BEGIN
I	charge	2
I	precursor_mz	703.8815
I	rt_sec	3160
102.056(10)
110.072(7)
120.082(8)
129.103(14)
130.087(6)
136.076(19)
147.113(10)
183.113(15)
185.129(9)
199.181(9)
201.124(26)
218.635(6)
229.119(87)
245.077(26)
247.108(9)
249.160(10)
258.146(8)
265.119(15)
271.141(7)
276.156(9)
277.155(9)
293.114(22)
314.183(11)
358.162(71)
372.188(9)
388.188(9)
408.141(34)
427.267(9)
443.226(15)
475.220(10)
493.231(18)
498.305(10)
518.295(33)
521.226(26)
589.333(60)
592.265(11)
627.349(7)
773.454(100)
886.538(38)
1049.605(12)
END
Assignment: LDEYIAIAK[GG]EK
P(correct): 0.99
Mods: a diglycine remnant of ubiquitin on K9; Explained intensity: 88%; Bonds covered: 8 of 10; Residues the ladder does not order: L1-D2, A6-I7
Peak annotations:
147.113,y1
276.156,y2
518.295,y3
589.333,y4
773.454,y6
886.538,y7
1049.605,y8
229.119,b2
358.162,b3
521.226,b4
129.103,y1-H2O
130.087,y1-NH3
258.146,y2-H2O
201.124,a2
493.231,a4
185.129,internal IA
245.077,internal DE
249.160,internal YI-CO
265.119,internal EY-CO
277.155,internal YI
293.114,internal EY
314.183,internal AK[GG]
372.188,internal K[GG]E
408.141,internal DEY
427.267,internal IAK[GG]
443.226,internal AK[GG]E
498.305,internal AIAK[GG]
102.056,E immonium
136.076,Y immonium

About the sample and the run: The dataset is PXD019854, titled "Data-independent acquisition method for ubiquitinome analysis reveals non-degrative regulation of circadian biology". The biological material was derived from Homo sapiens. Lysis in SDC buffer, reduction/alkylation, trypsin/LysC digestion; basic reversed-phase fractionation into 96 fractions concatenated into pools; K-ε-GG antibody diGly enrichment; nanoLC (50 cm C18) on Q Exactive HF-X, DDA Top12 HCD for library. Recorded for this sample: strain: U2OS; material: cells; treatment: MG132 (proteasome inhibitor); dose: 10 µM; time: 4 h; medium: DMEM with 10% fetal bovine serum; extract: diGly (K-ε-GG) antibody enrichment; fraction: pool P2. The proteins underwent trypsin digestion. Fragmentation by HCD.